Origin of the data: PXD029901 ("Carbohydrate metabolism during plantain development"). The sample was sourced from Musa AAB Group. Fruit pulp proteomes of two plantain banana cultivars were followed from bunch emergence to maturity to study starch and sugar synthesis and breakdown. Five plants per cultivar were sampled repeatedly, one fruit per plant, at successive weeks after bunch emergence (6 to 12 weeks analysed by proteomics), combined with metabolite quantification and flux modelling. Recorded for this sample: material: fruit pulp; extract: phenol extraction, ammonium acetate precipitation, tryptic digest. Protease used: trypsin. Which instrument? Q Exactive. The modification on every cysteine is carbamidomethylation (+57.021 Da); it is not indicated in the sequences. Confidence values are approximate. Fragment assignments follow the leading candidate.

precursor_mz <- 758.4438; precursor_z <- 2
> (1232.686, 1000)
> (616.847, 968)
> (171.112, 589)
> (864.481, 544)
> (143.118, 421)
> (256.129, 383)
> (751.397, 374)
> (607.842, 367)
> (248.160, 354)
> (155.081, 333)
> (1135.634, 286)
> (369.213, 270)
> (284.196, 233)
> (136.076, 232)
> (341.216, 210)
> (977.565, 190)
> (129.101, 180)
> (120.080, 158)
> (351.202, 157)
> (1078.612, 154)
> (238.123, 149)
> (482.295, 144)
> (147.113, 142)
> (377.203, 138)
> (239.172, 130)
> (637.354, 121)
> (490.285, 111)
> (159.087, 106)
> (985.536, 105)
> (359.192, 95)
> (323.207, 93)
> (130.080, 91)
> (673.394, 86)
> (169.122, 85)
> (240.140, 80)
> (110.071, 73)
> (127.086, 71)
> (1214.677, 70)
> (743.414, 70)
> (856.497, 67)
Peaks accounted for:
- y1 +K, 147.113
- y2 +T, 248.160
- y3 +E, 377.203
- y4 +L, 490.285
- y5 +F, 637.354
- y6 +N, 751.397
- y7 +I, 864.481
- y8 +I, 977.565
- y9 +T, 1078.612
- y10 +G, 1135.634
- y11 +P, 1232.686
- y11²⁺, 616.847
- y12²⁺ +I, 673.394
- b2 +GI, 171.112
- b3 +I, 284.196
- y1-H2O, 129.101
- y3-H2O, 359.192
- y11-H2O, 1214.677
- y11-H2O²⁺, 607.842
- a2, 143.118
- PG-CO internal, 127.086
- PG internal, 155.081
- PGT internal, 256.129
- IIN internal, 341.216
- IPGT internal, 369.213
- PGTII internal, 482.295
- imm(F), 120.080
Assignment: GIIPGTIINFLETK
Est. probability: 99%
Molecular formula: C71H118N16O20; Monoisotopic mass: 1514.8708 Da; Error: +1.5 ppm; Intensity explained: 85%; Bond coverage: 12 of 13; Source protein: Patatin (GSMUA_150130.1, A0A804JCD4); Residues: 42-55